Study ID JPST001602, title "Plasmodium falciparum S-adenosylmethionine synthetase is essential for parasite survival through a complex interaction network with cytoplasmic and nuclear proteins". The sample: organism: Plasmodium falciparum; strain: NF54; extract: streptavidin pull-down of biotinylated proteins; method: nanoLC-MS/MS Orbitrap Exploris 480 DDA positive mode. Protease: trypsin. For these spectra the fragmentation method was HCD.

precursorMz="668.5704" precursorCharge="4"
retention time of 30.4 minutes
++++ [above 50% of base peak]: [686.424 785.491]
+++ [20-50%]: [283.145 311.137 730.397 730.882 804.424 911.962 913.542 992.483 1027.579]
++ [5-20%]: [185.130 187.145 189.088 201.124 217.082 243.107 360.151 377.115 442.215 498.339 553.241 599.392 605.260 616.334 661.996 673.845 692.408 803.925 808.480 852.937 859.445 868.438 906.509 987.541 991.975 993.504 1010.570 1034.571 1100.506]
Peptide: GSNTISEC[+57.0215]SEFIDMLKEQKANNR (fairly high, 90%)
Chemical formula: C109H179N33O41S2 | Calculated mass: 2670.2378 Da | Bond coverage: 10 of 22 | Precursor neutral mass: 2670.252 Da
Peak identities: 911.962 [y15(2+)]; 992.483 [y16(2+)+i]; 804.424 [y13(2+)+i]; 730.397 [y6]; 859.445 [y7]; 803.925 [y13(2+)]; 991.975 [y16(2+)]; 673.845 [y11(2+)]; 868.438 [y14(2+)]; 616.334 [y10(2+)]; 360.151 [b4]; 987.541 [y8]; 377.115 [int(SEC[+57.0215])]